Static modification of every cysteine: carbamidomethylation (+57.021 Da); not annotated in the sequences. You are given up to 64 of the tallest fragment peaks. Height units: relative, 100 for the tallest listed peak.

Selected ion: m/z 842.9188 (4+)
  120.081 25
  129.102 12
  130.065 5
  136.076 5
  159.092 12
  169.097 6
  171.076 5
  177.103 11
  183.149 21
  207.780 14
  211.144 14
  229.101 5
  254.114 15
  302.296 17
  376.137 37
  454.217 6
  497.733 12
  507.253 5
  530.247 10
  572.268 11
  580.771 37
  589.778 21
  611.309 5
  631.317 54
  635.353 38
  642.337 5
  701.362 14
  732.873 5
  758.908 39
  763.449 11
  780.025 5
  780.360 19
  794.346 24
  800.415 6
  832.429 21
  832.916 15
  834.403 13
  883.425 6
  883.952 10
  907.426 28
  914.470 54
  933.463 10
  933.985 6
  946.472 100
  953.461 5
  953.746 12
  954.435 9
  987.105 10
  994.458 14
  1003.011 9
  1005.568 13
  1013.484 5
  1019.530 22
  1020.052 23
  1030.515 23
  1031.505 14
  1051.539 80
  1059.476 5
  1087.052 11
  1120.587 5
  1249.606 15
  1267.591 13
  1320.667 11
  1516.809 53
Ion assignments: 635.353 y5; 763.449 y6 +K; 1005.568 y8 +EI; 1120.587 y9 +D; 1320.667 y11 +AE; 1516.809 y13 +PV; 758.908 y13^2; 832.429 y14^2 +M(ox); 946.472 y16^2 +PM; 631.317 y16^3; 1003.011 y17^2 +L; 1051.539 y18^2 +P; 701.362 y18^3; 1087.052 y19^2 +A; 794.346 b6; 907.426 b7 +L; 454.217 b7^2; 994.458 b8 +S; 497.733 b8^2; 1267.591 b11 +TTA; 914.470 y16-CH4SO^2; 171.076 b3-NH3^2; 589.778 b10-H2O^2; 1249.606 b11-H2O; 169.097 int(AP); 183.149 int(PL-CO); 211.144 int(PL); 229.101 int(PM); 376.137 int(PMM(ox)); 136.076 immonium Y; 159.092 immonium W
Sequences that fit:
* NDKSYWLSTTAPLPMM(ox)PVAEDEIKPYISR | fairly confident, 85%
* NDKSYWLSTTAPLPM(ox)MPVAEDEIKPYISR | doubtful, 15%
The doubt is over which residue is modified.
PTMs: oxidation on M16
Formula: C151H234N36O47S2
Calculated monoisotopic mass: 3367.6469 Da
Backbone bonds with an ion: 14 of 28
Protein match: Collagen alpha-2(IV) chain (COL4A2, P08572)
Location: 1561-1589
Taxon: Homo sapiens
Neutral mass: 3367.646 Da
Stretches of unproven order: N1-W6, P14-M15, P17-V18, A19-E20, E22-I23, P25-R29

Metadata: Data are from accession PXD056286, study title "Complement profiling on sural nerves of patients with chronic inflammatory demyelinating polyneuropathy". Species: Homo sapiens. Recorded for this sample: material: sural nerve. Digest: trypsin. Peptides were fragmented with HCD and the spectra were recorded on Q Exactive HF.